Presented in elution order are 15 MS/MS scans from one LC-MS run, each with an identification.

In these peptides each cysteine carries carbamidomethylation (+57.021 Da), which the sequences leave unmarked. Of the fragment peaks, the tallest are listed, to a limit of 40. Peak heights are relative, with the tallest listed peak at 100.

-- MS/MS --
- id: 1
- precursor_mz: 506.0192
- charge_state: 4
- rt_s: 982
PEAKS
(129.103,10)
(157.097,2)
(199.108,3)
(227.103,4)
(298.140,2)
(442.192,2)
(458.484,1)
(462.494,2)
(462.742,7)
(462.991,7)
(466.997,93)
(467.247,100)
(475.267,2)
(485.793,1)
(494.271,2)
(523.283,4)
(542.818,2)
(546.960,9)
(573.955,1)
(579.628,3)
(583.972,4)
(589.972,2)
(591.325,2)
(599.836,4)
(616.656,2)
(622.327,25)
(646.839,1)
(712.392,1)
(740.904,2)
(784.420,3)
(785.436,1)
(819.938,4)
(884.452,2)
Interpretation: GVPEASGPQNNGKQLRPSGK - 0.90
Peak annotations: a2 at 129.103, b2 at 157.097, int. PEA at 298.140, int. PEASG at 442.192, y18 4+ at 466.997, y18 4+ isotope at 467.247, y13 3+ at 475.267, y9 2+ at 485.793, y14 3+ at 494.271, y15 3+ at 523.283, y10 2+ at 542.818, y16 3+ at 546.960, y17 3+ at 589.972, y11-NH3 2+ at 591.325, y11 2+ at 599.836, y18 3+ at 622.327, y13 2+ at 712.392, y14 2+ at 740.904, y15 2+ at 784.420, y16 2+ at 819.938, y17 2+ at 884.452

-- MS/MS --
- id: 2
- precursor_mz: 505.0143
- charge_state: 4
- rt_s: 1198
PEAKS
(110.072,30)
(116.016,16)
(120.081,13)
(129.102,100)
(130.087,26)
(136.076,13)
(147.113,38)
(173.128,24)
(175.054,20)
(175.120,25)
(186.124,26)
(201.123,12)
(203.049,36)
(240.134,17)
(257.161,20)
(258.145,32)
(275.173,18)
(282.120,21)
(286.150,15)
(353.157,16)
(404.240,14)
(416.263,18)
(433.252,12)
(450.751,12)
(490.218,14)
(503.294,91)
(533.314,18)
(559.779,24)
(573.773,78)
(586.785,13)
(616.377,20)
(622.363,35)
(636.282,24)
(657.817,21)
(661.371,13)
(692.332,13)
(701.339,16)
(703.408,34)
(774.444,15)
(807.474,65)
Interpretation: GSHAHSTGRSPAPASLSLQR - 0.99
Peak annotations: imm. H at 110.072, int. SL-CO at 173.128, y1 at 175.120, int. SL at 201.123, int. APA at 240.134, b3 at 282.120, y2-NH3 at 286.150, b4 at 353.157, y3 at 416.263, b5 at 490.218, y4 at 503.294, b12 2+ at 573.773, y5 at 616.377, b14 2+ at 657.817, y13-H2O 2+ at 661.371, b15-H2O 2+ at 692.332, b15 2+ at 701.339, y6 at 703.408, y7 at 774.444

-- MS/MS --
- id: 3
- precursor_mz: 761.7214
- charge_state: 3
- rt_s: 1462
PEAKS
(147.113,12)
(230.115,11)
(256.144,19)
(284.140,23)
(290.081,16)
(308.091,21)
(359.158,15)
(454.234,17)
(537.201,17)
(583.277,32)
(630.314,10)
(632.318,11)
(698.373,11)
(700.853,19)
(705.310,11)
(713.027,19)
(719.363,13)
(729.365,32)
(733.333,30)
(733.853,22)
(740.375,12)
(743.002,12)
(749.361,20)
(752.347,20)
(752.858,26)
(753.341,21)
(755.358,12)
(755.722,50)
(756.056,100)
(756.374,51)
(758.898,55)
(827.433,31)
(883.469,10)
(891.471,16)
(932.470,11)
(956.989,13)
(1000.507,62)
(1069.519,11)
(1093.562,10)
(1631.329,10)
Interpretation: PWSMKHPGLTQHNIVHTGDK - 0.99
Peak annotations: y1 at 147.113, int. TQ at 230.115, a2 at 256.144, b2 at 284.140, b5 at 630.314, b11 2+ at 632.318, b12 2+ at 700.853, y19 3+ at 729.365, b6-H2O at 749.361, precursor-H2O 3+ at 755.722, precursor-NH3 3+ at 756.056, y14 2+ at 758.898, y15 2+ at 827.433, y8 at 883.469, y16 2+ at 891.471, b16 2+ at 932.470, y17 2+ at 956.989, y18 2+ at 1000.507, y19 2+ at 1093.562

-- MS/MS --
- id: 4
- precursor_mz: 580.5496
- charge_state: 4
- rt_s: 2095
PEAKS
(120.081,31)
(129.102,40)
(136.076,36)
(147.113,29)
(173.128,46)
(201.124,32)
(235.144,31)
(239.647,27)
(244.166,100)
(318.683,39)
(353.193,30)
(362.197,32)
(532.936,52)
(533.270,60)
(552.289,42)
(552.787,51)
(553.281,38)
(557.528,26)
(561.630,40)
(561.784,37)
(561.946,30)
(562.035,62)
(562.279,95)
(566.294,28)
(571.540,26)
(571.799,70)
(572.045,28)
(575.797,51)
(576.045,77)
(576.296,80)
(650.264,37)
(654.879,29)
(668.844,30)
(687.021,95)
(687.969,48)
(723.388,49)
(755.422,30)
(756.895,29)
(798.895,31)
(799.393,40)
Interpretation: ARLHASSPYFTFTSHCVIPK - 0.90
Peak annotations: imm. F at 120.081, y1-H2O at 129.102, imm. Y at 136.076, y1 at 147.113, b4 2+ at 239.647, y2 at 244.166, b6 2+ at 318.683, b7-H2O 2+ at 353.193, b7 2+ at 362.197, y13 3+ at 532.936, y13 3+ isotope at 533.270, y14 3+ at 561.946, precursor-H2O 4+ at 576.045, precursor-NH3 4+ at 576.296, y11 2+ at 668.844, b7 at 723.388, y13 2+ at 798.895, y13 2+ isotope at 799.393

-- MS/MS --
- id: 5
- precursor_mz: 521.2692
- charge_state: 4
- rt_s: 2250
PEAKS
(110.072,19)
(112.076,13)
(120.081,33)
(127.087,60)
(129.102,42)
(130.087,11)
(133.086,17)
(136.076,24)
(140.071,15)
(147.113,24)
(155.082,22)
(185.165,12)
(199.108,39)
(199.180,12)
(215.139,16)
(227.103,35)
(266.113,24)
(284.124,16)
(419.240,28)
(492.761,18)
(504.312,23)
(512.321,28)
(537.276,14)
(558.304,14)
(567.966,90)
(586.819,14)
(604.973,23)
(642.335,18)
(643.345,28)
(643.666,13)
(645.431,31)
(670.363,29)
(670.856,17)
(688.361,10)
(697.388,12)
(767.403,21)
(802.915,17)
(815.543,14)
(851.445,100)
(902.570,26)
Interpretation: GPPEPAGHGPGPRDLLDFPR - 0.90
Peak annotations: imm. H at 110.072, imm. F at 120.081, a2 at 127.087, b2 at 155.082, int. PE-CO at 199.108, int. PE at 227.103, y3 at 419.240, y16 3+ at 567.966, y12 2+ at 670.363, y14 2+ at 767.403, y15 2+ at 802.915, y16 2+ at 851.445

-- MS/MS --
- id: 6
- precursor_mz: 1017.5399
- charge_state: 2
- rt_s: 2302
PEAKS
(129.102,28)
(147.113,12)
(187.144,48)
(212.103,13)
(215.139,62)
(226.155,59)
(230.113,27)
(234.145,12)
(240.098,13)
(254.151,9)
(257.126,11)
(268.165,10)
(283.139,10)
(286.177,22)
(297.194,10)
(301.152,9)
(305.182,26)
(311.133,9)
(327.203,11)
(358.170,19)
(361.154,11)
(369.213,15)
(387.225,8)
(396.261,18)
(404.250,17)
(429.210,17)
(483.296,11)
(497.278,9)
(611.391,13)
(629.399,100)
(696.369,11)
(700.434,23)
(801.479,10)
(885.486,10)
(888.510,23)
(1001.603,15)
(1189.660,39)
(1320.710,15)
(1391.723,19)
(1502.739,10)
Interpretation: TLATQQAMGMLSTAPKVASK - 0.99
Peak annotations: y1-H2O at 129.102, y1 at 147.113, a2 at 187.144, int. TQ-H2O at 212.103, b2 at 215.139, int. PK at 226.155, int. TQ at 230.113, y2 at 234.145, int. QQ at 257.126, b3-H2O at 268.165, int. ATQ-H2O at 283.139, b3 at 286.177, int. APK at 297.194, int. ATQ at 301.152, y3 at 305.182, int. TQQ at 358.170, b4-H2O at 369.213, b4 at 387.225, int. APKV at 396.261, y4 at 404.250, int. ATQQ at 429.210, int. PKVAS at 483.296, b5-H2O at 497.278, y6-H2O at 611.391, y6 at 629.399, y14 2+ at 696.369, y7 at 700.434, y8 at 801.479, y9 at 888.510, y10 at 1001.603, y12 at 1189.660, y13 at 1320.710, y14 at 1391.723, b15 at 1502.739

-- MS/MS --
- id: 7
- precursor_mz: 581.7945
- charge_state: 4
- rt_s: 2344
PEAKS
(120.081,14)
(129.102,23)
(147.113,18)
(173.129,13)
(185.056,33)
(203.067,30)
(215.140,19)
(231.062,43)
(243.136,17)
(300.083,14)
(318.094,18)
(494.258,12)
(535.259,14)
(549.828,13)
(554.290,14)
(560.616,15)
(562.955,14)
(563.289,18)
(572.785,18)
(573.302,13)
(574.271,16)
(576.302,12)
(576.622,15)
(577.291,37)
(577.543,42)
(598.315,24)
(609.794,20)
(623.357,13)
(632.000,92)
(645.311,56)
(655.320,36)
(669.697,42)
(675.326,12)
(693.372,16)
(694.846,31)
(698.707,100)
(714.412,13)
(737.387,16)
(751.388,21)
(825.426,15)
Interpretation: DDSLTCHLHFPKSCVLGPIK - 0.90
Peak annotations: imm. F at 120.081, y1-H2O at 129.102, y1 at 147.113, a2 at 203.067, int. LT at 215.140, b2 at 231.062, b3-H2O at 300.083, b3 at 318.094, y10 2+ at 549.828, precursor-H2O 4+ at 577.291, precursor-NH3 4+ at 577.543, y15 3+ at 598.315, y11 2+ at 623.357, y16 3+ at 632.000, y17 3+ at 669.697, y18 3+ at 698.707

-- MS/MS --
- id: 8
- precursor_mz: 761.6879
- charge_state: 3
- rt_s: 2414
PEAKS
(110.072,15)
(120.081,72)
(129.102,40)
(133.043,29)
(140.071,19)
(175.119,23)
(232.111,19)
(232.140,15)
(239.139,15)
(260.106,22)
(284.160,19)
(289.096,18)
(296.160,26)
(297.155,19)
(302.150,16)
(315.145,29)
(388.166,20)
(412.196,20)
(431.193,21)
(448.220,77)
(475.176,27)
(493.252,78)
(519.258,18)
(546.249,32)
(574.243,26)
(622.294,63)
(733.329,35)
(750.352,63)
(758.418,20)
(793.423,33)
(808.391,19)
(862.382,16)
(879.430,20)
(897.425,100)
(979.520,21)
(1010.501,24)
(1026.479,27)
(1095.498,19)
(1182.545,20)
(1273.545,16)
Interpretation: ENSPREIAESCLFQEGGFGR - 0.90
Peak annotations: imm. F at 120.081, imm. C(cam) at 133.043, y1 at 175.119, y2 at 232.140, y5 at 493.252, y6 at 622.294, y7-NH3 at 733.329, y7 at 750.352, b7-H2O at 808.391, b8-H2O at 879.430, y9 at 1010.501, b9 at 1026.479, b10-H2O at 1095.498, b11 at 1273.545

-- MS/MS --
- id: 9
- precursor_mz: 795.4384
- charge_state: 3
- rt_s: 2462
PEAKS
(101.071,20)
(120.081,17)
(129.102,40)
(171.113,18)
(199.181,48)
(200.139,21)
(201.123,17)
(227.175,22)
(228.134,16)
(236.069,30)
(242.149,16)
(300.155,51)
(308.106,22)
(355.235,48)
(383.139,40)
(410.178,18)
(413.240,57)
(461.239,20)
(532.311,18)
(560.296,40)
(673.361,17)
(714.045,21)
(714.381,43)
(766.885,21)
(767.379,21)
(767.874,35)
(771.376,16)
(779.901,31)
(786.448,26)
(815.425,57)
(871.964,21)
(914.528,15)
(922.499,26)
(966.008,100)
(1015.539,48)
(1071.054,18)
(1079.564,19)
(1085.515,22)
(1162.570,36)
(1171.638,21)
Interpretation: LLQVSTIAMQQQEKLIQQER - 0.99
Peak annotations: imm. Q at 101.071, a2 at 199.181, int. QV-CO at 200.139, b2 at 227.175, int. QV at 228.134, int. LQ at 242.149, b3 at 355.235, y5 at 673.361, y11 2+ at 714.381, y12-NH3 2+ at 771.376, y12 2+ at 779.901, y6 at 786.448, y13 2+ at 815.425, y14 2+ at 871.964, y7 at 914.528, y15 2+ at 922.499, y16 2+ at 966.008, y17 2+ at 1015.539, y18-NH3 2+ at 1071.054, y18 2+ at 1079.564, y9 at 1171.638

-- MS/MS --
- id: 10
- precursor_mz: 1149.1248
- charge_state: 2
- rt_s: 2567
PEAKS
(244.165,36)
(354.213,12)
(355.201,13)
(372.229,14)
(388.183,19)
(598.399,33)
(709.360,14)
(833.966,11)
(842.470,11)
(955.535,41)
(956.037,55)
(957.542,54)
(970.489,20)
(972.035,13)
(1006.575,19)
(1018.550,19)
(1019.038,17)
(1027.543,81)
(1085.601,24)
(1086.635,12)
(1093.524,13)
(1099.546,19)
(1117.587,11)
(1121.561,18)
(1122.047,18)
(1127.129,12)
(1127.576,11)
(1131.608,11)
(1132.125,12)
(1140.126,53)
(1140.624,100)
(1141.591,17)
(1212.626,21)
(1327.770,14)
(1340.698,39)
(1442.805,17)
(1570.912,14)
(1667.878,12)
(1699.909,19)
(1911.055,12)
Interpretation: GTQTPLEKDELKPFDILQPK - 0.99
Peak annotations: y2 at 244.165, y3-H2O at 354.213, y3-NH3 at 355.201, y3 at 372.229, b4 at 388.183, y5 at 598.399, b7-H2O at 709.360, y7-H2O at 842.470, y16 2+ at 955.535, y16 2+ isotope at 956.037, y8 at 957.542, b9 at 970.489, b18-H2O 2+ at 1018.550, b18-NH3 2+ at 1019.038, b18 2+ at 1027.543, b10 at 1099.546, precursor-H2O 2+ at 1140.126, precursor-NH3 2+ at 1140.624, b11 at 1212.626, y11 at 1327.770, b12 at 1340.698, y12 at 1442.805, y13 at 1570.912, y14 at 1699.909

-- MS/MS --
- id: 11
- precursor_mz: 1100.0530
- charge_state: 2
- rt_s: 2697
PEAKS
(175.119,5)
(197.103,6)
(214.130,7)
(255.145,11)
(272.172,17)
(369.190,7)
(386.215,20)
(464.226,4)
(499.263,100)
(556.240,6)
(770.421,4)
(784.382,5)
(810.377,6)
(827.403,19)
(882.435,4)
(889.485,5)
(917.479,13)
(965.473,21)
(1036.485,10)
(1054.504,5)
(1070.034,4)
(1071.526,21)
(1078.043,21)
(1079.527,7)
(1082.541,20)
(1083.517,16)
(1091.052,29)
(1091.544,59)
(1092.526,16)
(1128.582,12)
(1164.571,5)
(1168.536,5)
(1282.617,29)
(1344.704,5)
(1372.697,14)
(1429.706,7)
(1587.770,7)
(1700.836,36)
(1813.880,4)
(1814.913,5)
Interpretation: GRGLDLGTFPNPFPTNENPR - 0.99
Peak annotations: y1 at 175.119, b2-NH3 at 197.103, b2 at 214.130, y2-NH3 at 255.145, y2 at 272.172, y3-NH3 at 369.190, y3 at 386.215, b5 at 499.263, int. PTNEN at 556.240, b8 at 770.421, y7-NH3 at 810.377, y7 at 827.403, a9 at 889.485, b9 at 917.479, y9-NH3 at 1054.504, y9 at 1071.526, precursor-H2O 2+ at 1091.052, precursor-NH3 2+ at 1091.544, b11 at 1128.582, y10-NH3 at 1168.536, y11 at 1282.617, a13 at 1344.704, b13 at 1372.697, y12 at 1429.706, y14 at 1587.770, y15 at 1700.836, b17 at 1813.880

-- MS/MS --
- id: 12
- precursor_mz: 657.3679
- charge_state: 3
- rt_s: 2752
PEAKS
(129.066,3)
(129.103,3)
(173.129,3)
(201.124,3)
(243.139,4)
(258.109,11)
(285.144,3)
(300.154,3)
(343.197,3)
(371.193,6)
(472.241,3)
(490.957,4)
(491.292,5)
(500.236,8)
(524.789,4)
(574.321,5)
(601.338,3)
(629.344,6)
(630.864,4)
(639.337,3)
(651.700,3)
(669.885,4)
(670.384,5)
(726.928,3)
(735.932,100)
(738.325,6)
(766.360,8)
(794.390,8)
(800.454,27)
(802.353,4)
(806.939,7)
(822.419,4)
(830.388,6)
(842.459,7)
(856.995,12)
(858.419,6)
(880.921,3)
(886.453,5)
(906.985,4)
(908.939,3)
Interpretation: AGELEPLLVAAGGGGRAYLR - 0.90
Peak annotations: b2 at 129.066, b3 at 258.109, int. GEL at 300.154, a4 at 343.197, b4 at 371.193, a5 at 472.241, b5 at 500.236, y11 2+ at 524.789, y12 2+ at 574.321, y13 2+ at 630.864, y15 2+ at 735.932, y16 2+ at 800.454, y17 2+ at 856.995

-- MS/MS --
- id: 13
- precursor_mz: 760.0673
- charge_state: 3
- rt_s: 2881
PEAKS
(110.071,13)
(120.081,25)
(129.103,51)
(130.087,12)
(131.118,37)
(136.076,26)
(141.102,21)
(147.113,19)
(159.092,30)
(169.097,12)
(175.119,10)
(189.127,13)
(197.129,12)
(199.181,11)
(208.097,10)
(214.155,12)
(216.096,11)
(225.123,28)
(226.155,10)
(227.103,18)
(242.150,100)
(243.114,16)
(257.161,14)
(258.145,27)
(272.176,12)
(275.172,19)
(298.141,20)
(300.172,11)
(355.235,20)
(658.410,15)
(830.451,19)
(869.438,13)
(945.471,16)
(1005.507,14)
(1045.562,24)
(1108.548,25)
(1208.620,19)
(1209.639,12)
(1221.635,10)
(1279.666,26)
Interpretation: LQLWTNGSVAYSVARELDQK - 0.90
Peak annotations: y1-H2O at 129.103, y1-NH3 at 130.087, imm. Y at 136.076, y1 at 147.113, imm. W at 159.092, a2 at 214.155, int. TN at 216.096, b2-NH3 at 225.123, b2 at 242.150, y2-H2O at 257.161, y2-NH3 at 258.145, int. LW-CO at 272.176, y2 at 275.172, int. LW at 300.172, b3 at 355.235, y16 2+ at 869.438, y9 at 1045.562, y10 at 1208.620, y11 at 1279.666

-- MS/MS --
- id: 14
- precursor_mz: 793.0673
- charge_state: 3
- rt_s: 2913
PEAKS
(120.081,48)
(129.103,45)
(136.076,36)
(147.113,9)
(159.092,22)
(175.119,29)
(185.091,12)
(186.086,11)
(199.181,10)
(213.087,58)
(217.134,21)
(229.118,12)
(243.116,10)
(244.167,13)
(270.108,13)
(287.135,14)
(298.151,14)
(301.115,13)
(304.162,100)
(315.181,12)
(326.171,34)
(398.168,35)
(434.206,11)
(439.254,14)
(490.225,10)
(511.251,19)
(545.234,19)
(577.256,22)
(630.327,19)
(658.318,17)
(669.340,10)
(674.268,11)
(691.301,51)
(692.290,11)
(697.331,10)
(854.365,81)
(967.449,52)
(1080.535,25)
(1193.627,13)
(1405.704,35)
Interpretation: FPDGQIWKPDILLYNSADER - 0.99
Peak annotations: imm. F at 120.081, imm. Y at 136.076, imm. W at 159.092, y1 at 175.119, int. PD-CO at 185.091, int. GQ at 186.086, int. PD at 213.087, a2 at 217.134, int. DI at 229.118, int. PDG at 270.108, y2-NH3 at 287.135, int. DGQ at 301.115, y2 at 304.162, int. WK at 315.181, int. PDI at 326.171, int. PDGQ at 398.168, int. PDIL at 439.254, y4 at 490.225, int. PDGQI at 511.251, b5 at 545.234, y5 at 577.256, a6 at 630.327, b6 at 658.318, y6-NH3 at 674.268, y6 at 691.301, int. PDGQIW at 697.331, y7 at 854.365, y8 at 967.449, y9 at 1080.535, y10 at 1193.627, y12 at 1405.704

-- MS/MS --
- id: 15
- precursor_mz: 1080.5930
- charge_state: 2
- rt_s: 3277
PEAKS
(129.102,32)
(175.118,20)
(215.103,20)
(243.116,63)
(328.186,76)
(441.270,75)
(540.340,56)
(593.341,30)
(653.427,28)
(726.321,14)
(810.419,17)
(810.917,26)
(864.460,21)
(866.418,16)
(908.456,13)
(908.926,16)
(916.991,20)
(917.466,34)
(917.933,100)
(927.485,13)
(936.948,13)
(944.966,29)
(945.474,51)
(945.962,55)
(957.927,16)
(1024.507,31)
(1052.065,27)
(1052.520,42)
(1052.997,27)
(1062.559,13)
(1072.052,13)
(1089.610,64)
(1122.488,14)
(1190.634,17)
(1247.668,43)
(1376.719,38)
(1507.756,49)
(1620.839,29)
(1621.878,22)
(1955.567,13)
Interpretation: DVILVLMEGTPKGVDFTAVR - 0.99
Peak annotations: y1 at 175.118, b2 at 215.103, b3 at 328.186, b4 at 441.270, b5 at 540.340, y5 at 593.341, b6 at 653.427, y15 2+ at 810.917, y8 at 864.460, y17 2+ at 916.991, y10 at 1089.610, y11 at 1190.634, y12 at 1247.668, y13 at 1376.719, y14 at 1507.756, y15 at 1620.839

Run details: Fragment ions were generated by HCD. Source: synthetic peptides.